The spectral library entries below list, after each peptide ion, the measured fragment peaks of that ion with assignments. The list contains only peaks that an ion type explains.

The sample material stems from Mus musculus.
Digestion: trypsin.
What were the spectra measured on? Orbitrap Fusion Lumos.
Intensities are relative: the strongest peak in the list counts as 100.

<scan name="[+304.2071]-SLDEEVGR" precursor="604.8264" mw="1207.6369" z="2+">
<mz>112.087 157.108 158.092 175.119 215.113 232.140 245.076 259.092 305.214 314.182 331.209 392.246 460.251 505.328 571.282 589.294 620.357 704.318 749.400 817.408 850.443 878.442 949.510 977.503</mz>
<y>7 6 15 54 12 10 5 8 27 9 46 18 22 5 7 100 48 6 27 9 8 48 7 11</y>
<ion>"Imm-R-NH3" "y1-H2O" "y1-NH3" "y1" "y2-NH3" "y2" "internal-DE" "internal-EE" "cleaved tag" "y3-NH3" "y3" "b1" "y4" "b2" "y5-H2O" "y5" "b3" "y6" "b4" "y7" "a5" "b5" "a6" "b6"</ion>
</scan>
Certainty: confident, 99%

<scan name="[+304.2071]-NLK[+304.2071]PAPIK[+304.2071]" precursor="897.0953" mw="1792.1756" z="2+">
<mz>305.214 391.263 419.257 451.320 504.347 532.342 546.395 564.405 601.398 661.457 732.491 829.546 936.650 964.644 1104.737 1132.731 1261.845</mz>
<y>63 6 47 93 19 33 8 6 6 95 16 76 25 100 10 26 9</y>
<ion>"cleaved tag" "a1" "b1" "y1" "a2" "b2" "y2-H2O" "y2" "internal-K[+304.2071]PA" "y3" "y4" "y5" "a3" "b3" "a5" "b5" "y6"</ion>
</scan>
Certainty: confident, 99%